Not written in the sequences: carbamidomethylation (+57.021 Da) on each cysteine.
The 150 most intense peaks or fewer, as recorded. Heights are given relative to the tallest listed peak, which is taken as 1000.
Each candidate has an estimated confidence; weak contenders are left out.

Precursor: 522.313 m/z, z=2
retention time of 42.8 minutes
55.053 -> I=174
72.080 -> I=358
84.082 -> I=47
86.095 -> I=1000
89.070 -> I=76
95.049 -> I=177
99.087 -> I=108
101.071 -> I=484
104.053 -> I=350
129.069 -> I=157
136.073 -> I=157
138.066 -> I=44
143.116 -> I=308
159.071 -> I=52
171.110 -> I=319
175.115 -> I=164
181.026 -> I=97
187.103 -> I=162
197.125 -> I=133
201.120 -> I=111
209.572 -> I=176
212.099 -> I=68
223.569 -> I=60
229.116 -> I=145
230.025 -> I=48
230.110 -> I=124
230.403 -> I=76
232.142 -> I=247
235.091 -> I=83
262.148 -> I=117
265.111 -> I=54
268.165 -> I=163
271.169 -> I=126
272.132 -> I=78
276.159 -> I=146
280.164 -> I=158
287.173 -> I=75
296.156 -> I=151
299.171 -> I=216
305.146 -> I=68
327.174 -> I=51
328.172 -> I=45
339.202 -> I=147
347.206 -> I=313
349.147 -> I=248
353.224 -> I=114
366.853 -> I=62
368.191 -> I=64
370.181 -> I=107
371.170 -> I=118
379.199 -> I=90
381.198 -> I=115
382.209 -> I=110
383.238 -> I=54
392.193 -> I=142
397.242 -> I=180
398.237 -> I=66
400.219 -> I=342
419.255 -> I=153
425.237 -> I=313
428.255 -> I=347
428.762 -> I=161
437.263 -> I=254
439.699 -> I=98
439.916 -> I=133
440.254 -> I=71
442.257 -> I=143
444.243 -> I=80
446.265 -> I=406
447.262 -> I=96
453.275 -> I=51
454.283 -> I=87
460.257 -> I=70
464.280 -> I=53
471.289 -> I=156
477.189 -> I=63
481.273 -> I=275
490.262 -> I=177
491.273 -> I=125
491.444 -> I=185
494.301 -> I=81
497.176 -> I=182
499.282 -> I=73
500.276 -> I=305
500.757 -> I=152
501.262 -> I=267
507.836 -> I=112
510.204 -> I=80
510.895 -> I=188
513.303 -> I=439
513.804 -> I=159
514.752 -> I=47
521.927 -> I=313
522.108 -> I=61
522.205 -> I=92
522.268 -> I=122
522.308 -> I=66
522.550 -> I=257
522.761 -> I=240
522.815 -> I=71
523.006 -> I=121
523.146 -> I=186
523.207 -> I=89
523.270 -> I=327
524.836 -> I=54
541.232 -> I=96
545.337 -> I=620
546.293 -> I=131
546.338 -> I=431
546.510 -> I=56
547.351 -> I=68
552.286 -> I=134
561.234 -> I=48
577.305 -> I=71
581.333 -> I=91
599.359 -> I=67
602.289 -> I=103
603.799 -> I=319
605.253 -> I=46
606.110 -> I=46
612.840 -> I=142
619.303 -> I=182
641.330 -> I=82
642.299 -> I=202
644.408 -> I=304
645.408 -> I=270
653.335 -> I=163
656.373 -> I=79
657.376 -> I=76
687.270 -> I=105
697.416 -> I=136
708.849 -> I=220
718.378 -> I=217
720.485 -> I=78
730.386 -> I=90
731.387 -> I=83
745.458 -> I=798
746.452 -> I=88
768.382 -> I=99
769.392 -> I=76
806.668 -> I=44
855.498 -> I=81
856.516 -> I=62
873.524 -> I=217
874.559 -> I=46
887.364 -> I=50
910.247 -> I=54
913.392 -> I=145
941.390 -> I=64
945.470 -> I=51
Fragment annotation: 347.21: y3, 446.27: y4, 545.34: y5, 644.41: y6, 745.46: y7, 873.52: y8, 437.26: y8 2+, 171.11: b2, 299.17: b3, 400.22: b4, 499.28: b5, 697.42: b7, 428.26: y4-H2O, 855.50: y8-H2O, 382.21: b4-H2O, 481.27: b5-H2O, 581.33: b6-NH3, 143.12: a2, 471.29: a5, 513.30: parent-H2O 2+, 72.08: imm(V), 86.10: imm(L/I), 101.07: imm(Q), 513.80: parent-H2O 2+ M+1, 546.34: y5 M+1
Peptide matches:
1. GLQTVVVATR - very strong, 99%
Chemical formula: C45H82N14O14 | Monoisotopic mass: 1042.6135 Da | Intensity explained: 35% | Cleavages seen: 6 of 9 | Species: Haloferax mediterranei | Neutral mass: 1042.611 Da | Residues whose order the peaks leave open: G1-L2, A8-R10

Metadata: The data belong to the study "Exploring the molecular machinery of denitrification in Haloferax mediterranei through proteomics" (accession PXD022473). The sample under study is from Haloferax mediterranei ATCC 33500. Sample conditions: strain: R-4 (ATCC 33500); material: membrane fraction (detergent micelles); genotype: wild type; treatment: anaerobic with 50 mM nitrate (denitrifying); time: 6 days anaerobic incubation; medium: 20% salt water with 0.5% yeast extract; extract: Triton X-100 solubilised membrane proteins; method: reversed-phase peptide LC, positive ESI QTOF, Auto MS/MS. The protease here was trypsin. Precursors were fragmented using CID.